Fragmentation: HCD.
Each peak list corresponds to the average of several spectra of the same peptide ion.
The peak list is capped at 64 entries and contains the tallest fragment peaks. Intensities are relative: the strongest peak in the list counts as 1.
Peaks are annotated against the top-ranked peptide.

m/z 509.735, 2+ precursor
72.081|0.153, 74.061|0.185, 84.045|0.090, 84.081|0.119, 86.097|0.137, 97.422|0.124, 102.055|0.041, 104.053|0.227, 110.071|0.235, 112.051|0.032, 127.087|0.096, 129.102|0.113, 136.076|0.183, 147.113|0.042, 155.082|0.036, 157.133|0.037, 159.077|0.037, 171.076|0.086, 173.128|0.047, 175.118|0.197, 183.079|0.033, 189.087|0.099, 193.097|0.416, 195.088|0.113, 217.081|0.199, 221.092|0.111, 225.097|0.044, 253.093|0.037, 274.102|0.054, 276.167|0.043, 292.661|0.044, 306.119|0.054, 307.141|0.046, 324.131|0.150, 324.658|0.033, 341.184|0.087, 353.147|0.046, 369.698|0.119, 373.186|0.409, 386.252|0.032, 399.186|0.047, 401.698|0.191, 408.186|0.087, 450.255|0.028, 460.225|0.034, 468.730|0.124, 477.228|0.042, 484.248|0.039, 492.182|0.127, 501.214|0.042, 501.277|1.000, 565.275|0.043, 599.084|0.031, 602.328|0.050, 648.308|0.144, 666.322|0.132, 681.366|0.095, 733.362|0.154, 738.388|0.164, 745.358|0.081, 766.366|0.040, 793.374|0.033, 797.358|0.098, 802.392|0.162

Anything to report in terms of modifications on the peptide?
Affirmative: oxidation on M5.

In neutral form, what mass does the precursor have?
Applying (m/z − 1.00728) × 2 yields 1017.455 Da.

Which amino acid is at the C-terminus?
That is arginine (R).

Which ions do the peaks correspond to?
y4	501.277
y6++	373.186
immonium M	104.053
b2	217.081
y1	175.118
y7++	401.698
a1	74.061
y7-CH4SO	738.388
y7	802.392
y5	648.308
y7-CH4SO++	369.698
a2	189.087
int(GP-CO)	127.087
y6-CH4SO	681.366
immonium Q-NH3	84.045
y6-CH4SO++	341.184
y6	745.358
b3	274.102
b4-H2O	353.147
y5-CH4SO++	292.661
y2	276.167
parent-NH3++	501.214
y4-NH3	484.248
int(GP)	155.082
y5++	324.658

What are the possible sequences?
TDGPM[Oxidation]PQTR
Match confidence: confident, 99%